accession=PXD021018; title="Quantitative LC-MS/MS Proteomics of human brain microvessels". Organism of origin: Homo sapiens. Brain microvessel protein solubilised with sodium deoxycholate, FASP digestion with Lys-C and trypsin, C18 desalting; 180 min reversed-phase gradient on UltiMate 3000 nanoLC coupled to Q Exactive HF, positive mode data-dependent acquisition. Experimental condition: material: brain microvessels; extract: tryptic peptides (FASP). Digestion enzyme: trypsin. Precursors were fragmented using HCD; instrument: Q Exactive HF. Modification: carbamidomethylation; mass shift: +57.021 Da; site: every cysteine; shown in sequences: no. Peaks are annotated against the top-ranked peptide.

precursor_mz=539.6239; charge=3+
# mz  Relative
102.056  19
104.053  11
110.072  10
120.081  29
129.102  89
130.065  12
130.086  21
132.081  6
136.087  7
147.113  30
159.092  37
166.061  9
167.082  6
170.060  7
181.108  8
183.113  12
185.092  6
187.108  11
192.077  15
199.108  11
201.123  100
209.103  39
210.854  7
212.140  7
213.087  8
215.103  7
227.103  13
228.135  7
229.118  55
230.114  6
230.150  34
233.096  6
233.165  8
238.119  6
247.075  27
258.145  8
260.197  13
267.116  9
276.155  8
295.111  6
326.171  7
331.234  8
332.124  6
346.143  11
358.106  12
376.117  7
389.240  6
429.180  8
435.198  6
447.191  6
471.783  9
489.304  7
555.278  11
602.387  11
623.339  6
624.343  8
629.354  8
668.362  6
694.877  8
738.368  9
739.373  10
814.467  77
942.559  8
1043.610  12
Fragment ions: 147.113 -> y1, 260.197 -> y2, 331.234 -> y3, 489.304 -> y5, 602.387 -> y6, 814.467 -> y8, 942.559 -> y9, 471.783 -> y9^2, 1043.610 -> y10, 629.354 -> y12^2, 694.877 -> y13^2, 229.118 -> b2, 129.102 -> y1-H2O, 130.086 -> y1-NH3, 201.123 -> a2, 230.114 -> SAA internal, 326.171 -> PDL internal, 346.143 -> MDV internal, 358.106 -> EMD-H2O internal, 376.117 -> EMD internal, 447.191 -> MDVT internal, 555.278 -> PDLSAA internal, 102.056 -> imm E, 104.053 -> imm M
Peptide call: VEMDVTKPDLSAALK
Probability: 0.99
Theoretical neutral mass: 1615.8491 Da
Share of listed intensity explained: 55%
Bond coverage: 10 of 14
Protein match: Neurofilament light polypeptide (NEFL, P07196)
Location: 245-259
Observed mass: 1615.850 Da
Cleavage: one end was not made by the enzyme
Residues whose order the peaks leave open: V1-E2, D4-V5, P8-D9, S11-A12